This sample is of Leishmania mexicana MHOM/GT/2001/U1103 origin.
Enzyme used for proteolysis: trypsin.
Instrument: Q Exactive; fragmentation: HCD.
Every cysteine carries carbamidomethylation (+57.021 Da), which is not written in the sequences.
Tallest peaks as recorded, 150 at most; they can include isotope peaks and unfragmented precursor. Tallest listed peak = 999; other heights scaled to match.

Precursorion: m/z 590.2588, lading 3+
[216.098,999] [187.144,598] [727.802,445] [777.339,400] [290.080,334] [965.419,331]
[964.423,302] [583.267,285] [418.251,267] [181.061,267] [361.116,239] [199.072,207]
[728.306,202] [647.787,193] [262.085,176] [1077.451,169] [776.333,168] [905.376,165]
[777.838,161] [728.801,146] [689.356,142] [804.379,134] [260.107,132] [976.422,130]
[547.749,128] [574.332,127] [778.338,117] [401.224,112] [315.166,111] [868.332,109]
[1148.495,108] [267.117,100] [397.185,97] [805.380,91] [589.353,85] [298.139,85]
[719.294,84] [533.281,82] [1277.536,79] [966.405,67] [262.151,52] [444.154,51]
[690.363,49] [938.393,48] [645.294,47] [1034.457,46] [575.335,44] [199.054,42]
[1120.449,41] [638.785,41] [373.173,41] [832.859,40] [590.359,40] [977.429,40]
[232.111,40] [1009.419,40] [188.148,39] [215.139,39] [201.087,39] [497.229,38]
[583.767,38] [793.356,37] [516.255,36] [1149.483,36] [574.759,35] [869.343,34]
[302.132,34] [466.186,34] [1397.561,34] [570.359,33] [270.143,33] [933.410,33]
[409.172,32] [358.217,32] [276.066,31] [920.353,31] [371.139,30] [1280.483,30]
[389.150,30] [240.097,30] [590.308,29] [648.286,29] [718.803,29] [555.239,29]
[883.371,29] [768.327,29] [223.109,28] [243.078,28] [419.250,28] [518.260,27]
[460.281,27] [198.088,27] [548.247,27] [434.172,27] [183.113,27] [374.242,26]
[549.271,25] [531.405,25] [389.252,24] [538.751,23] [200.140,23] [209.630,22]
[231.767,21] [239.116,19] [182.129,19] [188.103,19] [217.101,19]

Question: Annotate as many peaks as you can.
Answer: 188.103: a2, 198.088: b2-H2O, 199.072: b2-NH3, 201.087: EA internal, 209.630: y3^2, 216.098: b2, 217.101: b2 13C, 232.111: VC-CO internal, 260.107: VC internal, 262.085: CE-CO internal, 290.080: CE internal, 298.139: b3-NH3, 302.132: EAT internal, 315.166: b3, 361.116: CEA internal, 371.139: VCE-H2O internal, 373.173: EATA internal, 389.150: VCE internal, 397.185: y6^2, 401.224: y3-NH3, 418.251: y3, 419.250: y3 13C, 497.229: y8^2, 516.255: y4-NH3, 533.281: y4, 538.751: y9-H2O^2, 547.749: y9^2, 548.247: y9^2 13C, 574.759: y10-NH3^2, 583.267: y10^2, 583.767: y10^2 13C, 638.785: y11-H2O^2, 645.294: y5-NH3, 647.787: y11^2, 648.286: y11^2 13C, 718.803: y12-H2O^2, 719.294: y12-NH3^2, 727.802: y12^2, 728.306: y12^2 13C, 728.801: y12^2 13C2, 768.327: y13-H2O^2, 776.333: b7, 777.339: y13^2, 777.838: y13^2 13C, 778.338: y13^2 13C2, 793.356: y6, 832.859: y14-NH3^2, 905.376: y7-NH3, 1077.451: y9-NH3, 1148.495: y10-NH3, 1277.536: y11-NH3

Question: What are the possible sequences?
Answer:
  SQVCEATAEMEDSRR - 99%

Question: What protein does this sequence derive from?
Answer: Paraflagellar rod component par4 (LMXM_05_0040, E9AKA8), residues 158 to 172.

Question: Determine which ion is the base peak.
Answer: The m/z 216.098 peak is b2, meaning the first 2 residues (SQ), charge 1+.